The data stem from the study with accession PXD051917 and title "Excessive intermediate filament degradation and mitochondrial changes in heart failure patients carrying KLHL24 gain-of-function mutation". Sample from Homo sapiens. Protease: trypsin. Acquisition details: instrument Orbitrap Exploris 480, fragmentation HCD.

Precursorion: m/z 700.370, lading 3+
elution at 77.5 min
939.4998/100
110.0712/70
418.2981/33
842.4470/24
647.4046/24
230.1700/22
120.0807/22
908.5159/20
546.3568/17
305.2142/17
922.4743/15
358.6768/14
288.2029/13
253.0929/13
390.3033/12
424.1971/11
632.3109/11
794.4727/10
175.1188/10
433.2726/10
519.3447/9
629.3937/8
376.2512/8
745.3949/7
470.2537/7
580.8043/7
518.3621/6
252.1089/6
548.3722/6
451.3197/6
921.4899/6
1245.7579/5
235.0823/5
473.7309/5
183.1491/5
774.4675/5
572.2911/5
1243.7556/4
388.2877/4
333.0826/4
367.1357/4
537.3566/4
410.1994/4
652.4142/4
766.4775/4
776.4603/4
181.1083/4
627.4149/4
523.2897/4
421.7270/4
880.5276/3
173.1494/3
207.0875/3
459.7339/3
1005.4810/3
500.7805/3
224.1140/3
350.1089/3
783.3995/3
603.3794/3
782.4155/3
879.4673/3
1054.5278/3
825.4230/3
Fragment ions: 175.1188 = y1 +R, 632.3109 = y5, 745.3949 = y6 +L, 842.4470 = y7 +P, 421.7270 = y7(2+), 939.4998 = y8 +P, 470.2537 = y8(2+), 1054.5278 = y9 +D, 376.2512 = b1 +(tmtpro)-A, 433.2726 = b2 +G, 546.3568 = b3 +L, 647.4046 = b4 +T, 794.4727 = b5 +F, 908.5159 = b6 +N, 523.2897 = b7(2+) +H, 580.8043 = b8(2+) +D, 825.4230 = y7-NH3, 921.4899 = y8-H2O, 922.4743 = y8-NH3, 629.3937 = b4-H2O, 776.4603 = b5-H2O, 572.2911 = b8-NH3(2+), 518.3621 = a3, 766.4775 = a5, 224.1140 = internal NH-CO, 252.1089 = internal NH, 253.0929 = internal HD, 367.1357 = internal NHD, 110.0712 = imm(H), 120.0807 = imm(F), 305.2142 = intact tag
Likeliest peptide: (tmtpro)-AGLTFNHDPPLSQNQR (99%)
Mods: a TMTpro tag on the N-terminus | Molecular formula: C85[13C]7H144N26[15N]2O28 | Theoretical neutral mass: 2098.0880 Da | Cleavages seen: 12 of 15 | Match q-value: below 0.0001 | Neutral mass: 2098.088 Da | Stretches of unproven order: S12-Q15